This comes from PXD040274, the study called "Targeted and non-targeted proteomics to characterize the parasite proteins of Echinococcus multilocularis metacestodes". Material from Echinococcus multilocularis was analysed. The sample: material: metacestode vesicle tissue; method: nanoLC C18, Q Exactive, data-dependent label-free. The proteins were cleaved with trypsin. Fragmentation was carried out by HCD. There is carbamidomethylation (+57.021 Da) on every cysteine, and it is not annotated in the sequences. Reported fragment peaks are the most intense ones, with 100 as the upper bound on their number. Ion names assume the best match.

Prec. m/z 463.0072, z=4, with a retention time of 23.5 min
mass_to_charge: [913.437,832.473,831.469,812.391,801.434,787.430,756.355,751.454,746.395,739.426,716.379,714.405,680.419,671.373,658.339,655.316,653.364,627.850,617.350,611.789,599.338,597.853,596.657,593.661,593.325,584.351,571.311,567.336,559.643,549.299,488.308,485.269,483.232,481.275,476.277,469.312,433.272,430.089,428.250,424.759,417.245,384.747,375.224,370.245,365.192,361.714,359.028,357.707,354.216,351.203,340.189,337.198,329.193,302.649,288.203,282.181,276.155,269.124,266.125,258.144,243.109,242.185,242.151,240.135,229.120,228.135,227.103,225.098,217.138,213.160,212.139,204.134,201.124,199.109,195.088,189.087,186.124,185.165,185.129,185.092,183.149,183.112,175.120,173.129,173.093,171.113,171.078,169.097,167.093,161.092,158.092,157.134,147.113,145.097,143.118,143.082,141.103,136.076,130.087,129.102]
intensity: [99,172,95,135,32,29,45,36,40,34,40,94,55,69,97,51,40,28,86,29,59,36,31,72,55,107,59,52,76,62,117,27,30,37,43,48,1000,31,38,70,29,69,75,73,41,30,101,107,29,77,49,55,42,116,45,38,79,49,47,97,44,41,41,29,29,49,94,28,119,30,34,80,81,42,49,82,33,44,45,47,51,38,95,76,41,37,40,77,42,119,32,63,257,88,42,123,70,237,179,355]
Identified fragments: 175.120 (y1), 329.193 (y3), 584.351 (y5), 384.747 (y7++), 433.272 (y8++), 597.853 (y11++), 559.643 (y15+++), 593.325 (y16+++), 173.093 (b2), 655.316 (b6), 756.355 (b7), 158.092 (y1-NH3), 567.336 (y5-NH3), 680.419 (y6-NH3), 751.454 (y7-NH3), 424.759 (y8-NH3++), 269.124 (b3-H2O), 145.097 (a2), 282.181 (int. PAL), 483.232 (int. NRPD), 593.661 (y16+++ 13C)
Proposed sequence: ATNRPDTLDPALVRPGR
Confidence: high, 99%
Competing matches: -
Modifications: none
Protein: 26S proteasome regulatory subunit 7 (EmuJ_000119000, A0A087VYW8)
Order taken from the database: N3-D6, L8-D9, A11-L12, V13-R14, P15-G16